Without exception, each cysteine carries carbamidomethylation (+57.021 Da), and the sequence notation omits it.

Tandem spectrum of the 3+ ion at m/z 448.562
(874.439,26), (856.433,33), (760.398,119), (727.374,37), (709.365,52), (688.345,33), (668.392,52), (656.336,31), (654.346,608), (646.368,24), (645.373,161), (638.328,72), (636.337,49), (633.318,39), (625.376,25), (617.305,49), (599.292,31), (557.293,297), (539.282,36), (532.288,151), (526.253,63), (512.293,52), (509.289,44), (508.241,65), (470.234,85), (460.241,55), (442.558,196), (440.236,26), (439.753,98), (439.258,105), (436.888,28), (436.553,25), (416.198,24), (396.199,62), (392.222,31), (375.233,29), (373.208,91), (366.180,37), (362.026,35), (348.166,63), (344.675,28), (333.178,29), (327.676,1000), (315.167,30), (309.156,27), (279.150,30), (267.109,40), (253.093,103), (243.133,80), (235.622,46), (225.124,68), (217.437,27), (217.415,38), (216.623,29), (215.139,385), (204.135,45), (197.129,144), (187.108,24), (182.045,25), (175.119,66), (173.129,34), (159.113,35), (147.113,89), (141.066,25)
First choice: EQRLEAFHEGK (confident)
Modifications: none
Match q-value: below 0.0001
Protein: Scaffold attachment factor B2 (SAFB2, A0AAA9S1Z4)
Location: 751-761
Species: Bos taurus
Order not fixed by the main ion series: E1-E5
Peak annotations:
ion	m/z
y1	147.113
y2-NH3	187.108
y2	204.135
y4 2+	235.622
y5 2+	309.156
y3-H2O	315.167
y3	333.178
y6 2+	344.675
b3-H2O	396.199
precursor-H2O 3+	442.558
y4	470.234
b4-H2O	509.289
b10 2+	599.292
y5	617.305
b5-H2O	638.328
b5	656.336
y6	688.345
b6-H2O	709.365
b6	727.374
b7-H2O	856.433
b7	874.439
Likely also present: HDLPPYR (2+, m/z 449.23): y1 175.119, b2 253.093, b3 366.180, y4 532.288, y5 645.373, y6 760.398

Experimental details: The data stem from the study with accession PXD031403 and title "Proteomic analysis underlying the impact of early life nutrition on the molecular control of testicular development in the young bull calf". Sample: Bos taurus. Conditions of this sample: material: testes parenchyma. Digest: trypsin. Recorded with HCD fragmentation (instrument: Q Exactive).